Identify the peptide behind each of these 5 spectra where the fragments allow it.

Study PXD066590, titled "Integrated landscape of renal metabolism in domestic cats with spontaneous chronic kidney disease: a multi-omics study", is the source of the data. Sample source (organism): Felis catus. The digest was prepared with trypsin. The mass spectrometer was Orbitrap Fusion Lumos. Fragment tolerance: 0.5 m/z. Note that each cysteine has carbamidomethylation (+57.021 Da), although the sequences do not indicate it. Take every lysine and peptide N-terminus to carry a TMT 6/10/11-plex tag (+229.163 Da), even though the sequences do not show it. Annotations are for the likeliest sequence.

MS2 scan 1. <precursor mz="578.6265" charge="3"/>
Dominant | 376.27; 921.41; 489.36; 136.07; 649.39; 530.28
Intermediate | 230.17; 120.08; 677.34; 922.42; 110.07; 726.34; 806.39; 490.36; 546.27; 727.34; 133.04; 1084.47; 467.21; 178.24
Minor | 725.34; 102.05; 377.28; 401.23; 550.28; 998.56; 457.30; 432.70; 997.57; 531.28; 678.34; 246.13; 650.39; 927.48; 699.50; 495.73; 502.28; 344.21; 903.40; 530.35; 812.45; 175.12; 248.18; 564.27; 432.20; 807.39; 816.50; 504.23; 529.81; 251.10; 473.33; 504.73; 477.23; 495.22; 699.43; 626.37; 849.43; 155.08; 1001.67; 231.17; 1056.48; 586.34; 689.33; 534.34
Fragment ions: 376.27 y1+; 489.36 y2+; 649.39 y3+; 812.45 y4+; 927.48 y5+; 1056.48 y6+; 401.23 b2+; 530.28 b3+; 677.34 b4+; 806.39 b5+; 921.41 b6+; 1084.47 b7+; 903.40 b6-H2O+; 502.28 a3+; 120.08 Imm-F; 136.07 Imm-Y; 377.28 y1+ M+1; 490.36 y2+ M+1; 650.39 y3+ M+1; 678.34 b4+ M+1; 807.39 b5+ M+1; 922.42 b6+ M+1
Proposed peptide: GNEFEDYCLK picked at isotope +1
Confidence: probable
Bonds covered: 8 of 9
Stretches of unproven order: G1-N2

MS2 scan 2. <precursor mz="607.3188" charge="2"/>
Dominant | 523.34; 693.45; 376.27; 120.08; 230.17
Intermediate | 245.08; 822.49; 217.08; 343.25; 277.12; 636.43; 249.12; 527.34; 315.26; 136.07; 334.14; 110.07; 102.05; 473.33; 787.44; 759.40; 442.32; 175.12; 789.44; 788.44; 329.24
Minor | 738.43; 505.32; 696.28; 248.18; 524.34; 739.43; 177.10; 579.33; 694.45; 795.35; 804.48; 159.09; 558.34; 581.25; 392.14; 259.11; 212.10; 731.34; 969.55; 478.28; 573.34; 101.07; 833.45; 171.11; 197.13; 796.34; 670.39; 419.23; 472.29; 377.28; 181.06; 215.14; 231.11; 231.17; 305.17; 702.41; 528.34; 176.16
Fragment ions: 175.12 y1+; 392.14 y3+; 702.41 y7+; 759.40 y8+; 822.49 b8+; 215.14 y2-NH3+; 636.43 b6-H2O+; 804.48 b8-H2O+; 259.11 a1+
Proposed peptide: GPAGAAPACGR
Confidence: probable
Bonds covered: 4 of 10
Protein: Amine oxidase domain-containing protein (PAOX, A0ABI7X9S4)
Species: Felis catus
Stretches of unproven order: G1-A3, A5-A8, C9-G10

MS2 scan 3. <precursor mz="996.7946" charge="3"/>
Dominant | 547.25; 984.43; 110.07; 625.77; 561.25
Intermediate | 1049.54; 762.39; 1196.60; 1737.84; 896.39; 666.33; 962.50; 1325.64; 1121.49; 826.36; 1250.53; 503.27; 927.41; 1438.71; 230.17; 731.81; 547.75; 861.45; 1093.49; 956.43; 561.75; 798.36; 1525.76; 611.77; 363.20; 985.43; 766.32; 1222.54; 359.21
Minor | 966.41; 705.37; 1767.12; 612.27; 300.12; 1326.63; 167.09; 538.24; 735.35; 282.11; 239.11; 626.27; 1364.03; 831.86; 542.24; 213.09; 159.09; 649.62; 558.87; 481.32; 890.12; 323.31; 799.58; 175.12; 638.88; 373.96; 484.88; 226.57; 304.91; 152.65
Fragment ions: 175.12 y1+; 363.20 y3+; 705.37 y6+; 762.39 y7+; 861.45 y8+; 962.50 y9+; 1049.54 y10+; 1196.60 y11+; 1325.64 y12+; 1438.71 y13+; 1525.76 y14+; 1737.84 y16+; 359.21 b1+; 503.27 b3+; 666.33 b4+; 826.36 b5+; 927.41 b6+; 984.43 b7+; 1121.49 b8+; 561.25 b8++; 1250.53 b9+; 625.77 b9++; 731.81 b11++; 831.86 b13++; 896.39 b14++; 966.41 b7-H2O+; 766.32 b12-H2O++; 798.36 a5+; 956.43 a7+; 1093.49 a8+; 1222.54 a9+; 110.07 Imm-H; 159.09 Imm-W; 985.43 b7+ M+1; 1326.63 y12+ M+1
Proposed peptide: ESGYCTGHEPDSLEFSTVGGWVSTR picked at isotope +1
Confidence: probable
Bonds covered: 19 of 24
Stretches of unproven order: S2-G3, P10-D11, G20-V22, S23-T24

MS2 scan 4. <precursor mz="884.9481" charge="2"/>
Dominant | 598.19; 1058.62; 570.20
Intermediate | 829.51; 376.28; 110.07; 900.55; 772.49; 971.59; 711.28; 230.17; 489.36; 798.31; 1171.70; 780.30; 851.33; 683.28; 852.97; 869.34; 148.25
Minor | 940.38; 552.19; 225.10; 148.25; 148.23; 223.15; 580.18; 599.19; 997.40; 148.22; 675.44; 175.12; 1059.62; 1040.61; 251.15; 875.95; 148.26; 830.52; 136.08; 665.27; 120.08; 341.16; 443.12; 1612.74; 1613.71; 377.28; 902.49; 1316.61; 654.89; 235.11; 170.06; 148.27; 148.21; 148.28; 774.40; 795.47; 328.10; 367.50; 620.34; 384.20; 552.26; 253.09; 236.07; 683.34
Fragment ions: 175.12 y1+; 772.49 y8+; 829.51 y9+; 1058.62 y12+; 711.28 b6+; 940.38 b9+; 997.40 b10+; 798.31 b17++; 869.34 y10-NH3+; 1040.61 y12-H2O+; 683.28 a6+; 875.95 p-H2O++; 830.52 y9+ M+1; 1059.62 y12+ M+1
Proposed peptide: GRGPGGGDGGGSPDLGAR
Confidence: probable
Bonds covered: 4 of 17
Protein: RING-type E3 ubiquitin transferase (TRIM36, A0ABI7Z792)
Species: Felis catus
Stretches of unproven order: G1-G6, G7-G9, G11-A17

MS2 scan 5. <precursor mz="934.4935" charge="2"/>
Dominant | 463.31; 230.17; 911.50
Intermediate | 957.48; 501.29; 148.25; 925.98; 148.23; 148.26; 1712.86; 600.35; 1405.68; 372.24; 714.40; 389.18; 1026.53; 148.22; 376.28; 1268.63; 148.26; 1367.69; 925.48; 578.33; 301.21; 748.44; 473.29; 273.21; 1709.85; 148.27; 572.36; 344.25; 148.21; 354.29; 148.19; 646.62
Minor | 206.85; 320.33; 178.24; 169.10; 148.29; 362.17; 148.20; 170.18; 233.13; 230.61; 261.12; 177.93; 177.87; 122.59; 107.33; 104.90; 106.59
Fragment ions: 501.29 y6+; 600.35 y7+; 301.21 b1+; 372.24 b2+; 473.29 b3+; 1026.53 b9+; 1268.63 b13+; 1367.69 b14+; 748.44 b16++; 354.29 b2-H2O+; 273.21 a1+; 344.25 a2+; 925.98 p-H2O++
Proposed peptide: AATPRAASAGGAGVAGEPAG
Confidence: likely